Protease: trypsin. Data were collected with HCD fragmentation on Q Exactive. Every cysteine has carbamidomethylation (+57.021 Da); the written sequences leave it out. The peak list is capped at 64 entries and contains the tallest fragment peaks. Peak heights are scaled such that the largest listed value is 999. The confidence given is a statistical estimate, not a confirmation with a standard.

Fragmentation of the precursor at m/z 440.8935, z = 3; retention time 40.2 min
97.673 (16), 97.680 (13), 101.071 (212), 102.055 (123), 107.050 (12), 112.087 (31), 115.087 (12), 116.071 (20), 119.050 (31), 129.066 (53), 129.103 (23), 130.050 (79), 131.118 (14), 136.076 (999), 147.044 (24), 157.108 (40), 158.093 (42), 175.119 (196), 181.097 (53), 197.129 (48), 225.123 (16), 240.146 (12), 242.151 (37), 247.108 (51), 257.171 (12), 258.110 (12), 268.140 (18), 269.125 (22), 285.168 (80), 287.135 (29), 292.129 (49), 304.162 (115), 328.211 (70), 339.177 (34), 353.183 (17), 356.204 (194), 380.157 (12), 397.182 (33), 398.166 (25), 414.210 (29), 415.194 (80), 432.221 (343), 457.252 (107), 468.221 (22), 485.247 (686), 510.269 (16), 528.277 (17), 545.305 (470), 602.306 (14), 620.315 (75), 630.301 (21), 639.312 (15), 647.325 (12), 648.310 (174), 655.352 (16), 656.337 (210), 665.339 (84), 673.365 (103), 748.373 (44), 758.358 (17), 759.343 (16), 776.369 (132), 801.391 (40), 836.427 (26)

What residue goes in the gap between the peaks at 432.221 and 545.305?
Delta = 113.084; match: leucine or isoleucine (L/I) (residue mass 113.084).

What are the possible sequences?
RQAEYQLQER (prob. 0.99)

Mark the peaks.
{"Imm-Q": 101.071, "Imm-E": 102.055, "Imm-R-NH3": 112.087, "Imm-Y": 136.076, "y1-H2O": 157.108, "y1-NH3": 158.093, "y1": 175.119, "QL internal": 242.151, "a2": 257.171, "QE internal": 258.110, "b2-NH3": 268.140, "b2": 285.168, "y2-NH3": 287.135, "YQ internal": 292.129, "y2": 304.162, "a3": 328.211, "b3-NH3": 339.177, "b3": 356.204, "y3-H2O": 414.210, "y3-NH3": 415.194, "y3": 432.221, "a4": 457.252, "b4-NH3": 468.221, "b4": 485.247, "y4-NH3": 528.277, "y4": 545.305, "a5": 620.315, "b5-H2O": 630.301, "b5": 648.310, "y5-H2O": 655.352, "y5-NH3": 656.337, "y5": 673.365, "a6": 748.373, "b6-H2O": 758.358, "b6-NH3": 759.343, "b6": 776.369, "y6": 836.427}

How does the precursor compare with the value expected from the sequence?
Compared with the calculated m/z (440.8933), the error amounts to +0.3 ppm.

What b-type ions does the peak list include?
b2, b3, b4, b5 and b6.